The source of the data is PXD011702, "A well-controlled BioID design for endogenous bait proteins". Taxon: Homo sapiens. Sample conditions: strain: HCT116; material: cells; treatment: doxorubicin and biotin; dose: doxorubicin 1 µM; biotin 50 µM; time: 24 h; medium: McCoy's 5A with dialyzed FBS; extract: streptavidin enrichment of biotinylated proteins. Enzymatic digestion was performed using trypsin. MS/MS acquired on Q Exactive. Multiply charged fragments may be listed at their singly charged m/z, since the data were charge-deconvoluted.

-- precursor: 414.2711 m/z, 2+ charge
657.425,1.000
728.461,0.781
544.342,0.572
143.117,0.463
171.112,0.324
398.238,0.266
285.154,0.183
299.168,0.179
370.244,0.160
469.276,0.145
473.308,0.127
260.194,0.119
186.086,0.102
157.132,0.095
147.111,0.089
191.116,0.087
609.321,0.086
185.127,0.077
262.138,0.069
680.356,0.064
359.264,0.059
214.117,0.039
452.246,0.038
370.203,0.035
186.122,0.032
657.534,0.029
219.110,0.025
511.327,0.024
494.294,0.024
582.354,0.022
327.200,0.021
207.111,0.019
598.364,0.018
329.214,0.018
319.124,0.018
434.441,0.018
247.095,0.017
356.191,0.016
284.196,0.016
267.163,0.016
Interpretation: VAGAIGIVK
Estimated confidence: 65%
Close rivals: anything else [35%]
Precursor neutral mass: 826.528 Da
Annotation: y7 at 657.425 | y8 at 728.461 | a2 at 143.117 | b2 at 171.112 | b4 at 299.168 | b6 at 469.276 | AI-28 internal at 157.132 | y1 at 147.111 | AI internal at 185.127 | y3 at 359.264 | b7 at 582.354 | y7(2+) at 329.214 | IGI internal at 284.196